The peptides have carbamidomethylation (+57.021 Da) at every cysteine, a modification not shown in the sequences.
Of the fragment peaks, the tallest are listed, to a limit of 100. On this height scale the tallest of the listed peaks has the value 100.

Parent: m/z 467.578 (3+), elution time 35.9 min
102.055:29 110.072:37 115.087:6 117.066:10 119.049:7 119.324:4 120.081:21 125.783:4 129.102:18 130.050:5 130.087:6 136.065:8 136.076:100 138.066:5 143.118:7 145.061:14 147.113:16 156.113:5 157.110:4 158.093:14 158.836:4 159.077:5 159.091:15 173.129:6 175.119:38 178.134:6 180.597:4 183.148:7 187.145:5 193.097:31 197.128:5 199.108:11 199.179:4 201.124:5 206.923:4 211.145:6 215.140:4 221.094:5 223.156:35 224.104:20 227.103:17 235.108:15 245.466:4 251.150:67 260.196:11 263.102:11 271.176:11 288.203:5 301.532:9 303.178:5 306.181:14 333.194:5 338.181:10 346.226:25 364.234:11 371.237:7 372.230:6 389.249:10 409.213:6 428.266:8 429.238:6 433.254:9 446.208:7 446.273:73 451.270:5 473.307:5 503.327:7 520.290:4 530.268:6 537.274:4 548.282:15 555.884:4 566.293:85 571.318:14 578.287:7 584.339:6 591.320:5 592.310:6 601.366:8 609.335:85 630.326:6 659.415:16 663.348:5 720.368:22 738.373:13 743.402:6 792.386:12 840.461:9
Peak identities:
y1 +R	175.119
y2 +L	288.203
y3 +T	389.249
y4 +G	446.273
y5 +Y	609.335
y6 +E	738.373
b2 +HL	251.150
b3 +L	364.234
b4 +S	451.270
b5 +D	566.293
b6 +P	663.348
b7 +E	792.386
y1-H2O	157.110
y1-NH3	158.093
y2-NH3	271.176
y3-H2O	371.237
y4-H2O	428.266
y5-H2O	591.320
y5-NH3	592.310
y6-H2O	720.368
y7-H2O++	409.213
b3-H2O	346.226
b4-H2O	433.254
b5-H2O	548.282
a2	223.156
internal GT	159.077
internal LS-CO	173.129
internal TL-CO	187.145
internal YG-CO	193.097
internal TL-H2O	197.128
internal PE-CO	199.108
internal LS	201.124
internal TL	215.140
internal YG	221.094
internal PE	227.103
internal LLSD	429.238
imm(E)	102.055
imm(H)	110.072
imm(Y)	136.076
Best match: HLLSDPEYGTLR (confidence 99%)
Modified residues: none | Elemental formula: C62H97N17O20 | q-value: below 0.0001 | Species: Streptomyces peucetius

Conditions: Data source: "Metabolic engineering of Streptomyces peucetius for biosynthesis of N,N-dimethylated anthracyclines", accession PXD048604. The sample was prepared from Streptomyces peucetius subsp. caesius. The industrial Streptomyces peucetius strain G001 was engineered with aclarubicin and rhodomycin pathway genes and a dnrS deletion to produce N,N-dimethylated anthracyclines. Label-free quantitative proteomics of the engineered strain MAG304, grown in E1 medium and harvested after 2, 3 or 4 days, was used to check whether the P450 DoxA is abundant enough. Digestion of the proteins employed trypsin. Fragment spectra were generated by HCD and measured on Q Exactive HF.